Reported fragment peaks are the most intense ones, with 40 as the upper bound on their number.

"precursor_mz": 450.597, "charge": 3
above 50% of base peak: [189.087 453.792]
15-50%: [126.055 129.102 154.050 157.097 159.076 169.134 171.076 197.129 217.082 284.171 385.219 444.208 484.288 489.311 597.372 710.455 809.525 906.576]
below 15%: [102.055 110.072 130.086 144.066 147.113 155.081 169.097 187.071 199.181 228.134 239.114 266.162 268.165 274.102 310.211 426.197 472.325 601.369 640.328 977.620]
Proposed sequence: SEGVAPVLIVTHK [99%]
Calculated monoisotopic mass: 1348.7715 Da; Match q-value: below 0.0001; Neutral mass: 1348.769 Da
Peak identities: 102.055 Imm-E; 110.072 Imm-H; 129.102 y1-H2O; 130.086 y1-NH3; 147.113 y1; 157.097 internal-GV; 159.076 internal-EG-CO; 169.097 internal-AP; 169.134 internal-PV-CO; 187.071 internal-EG; 189.087 a2; 197.129 internal-PV; 217.082 b2; 228.134 internal-GVA; 239.114 internal-TH; 266.162 y2-H2O; 268.165 internal-VAP; 274.102 b3; 284.171 y2; 310.211 internal-PVL; 385.219 y3; 426.197 b5-H2O; 444.208 b5; 453.792 y8^2+; 484.288 y4; 489.311 y9^2+; 597.372 y5; 640.328 b7; 710.455 y6; 809.525 y7; 906.576 y8; 977.620 y9

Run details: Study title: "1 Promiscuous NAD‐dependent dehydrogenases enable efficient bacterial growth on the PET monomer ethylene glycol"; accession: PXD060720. The biological source of the sample is Paracoccus denitrificans SD1. The sample: material: cells. Proteins were digested with trypsin. Measured on Orbitrap Exploris 480 (HCD).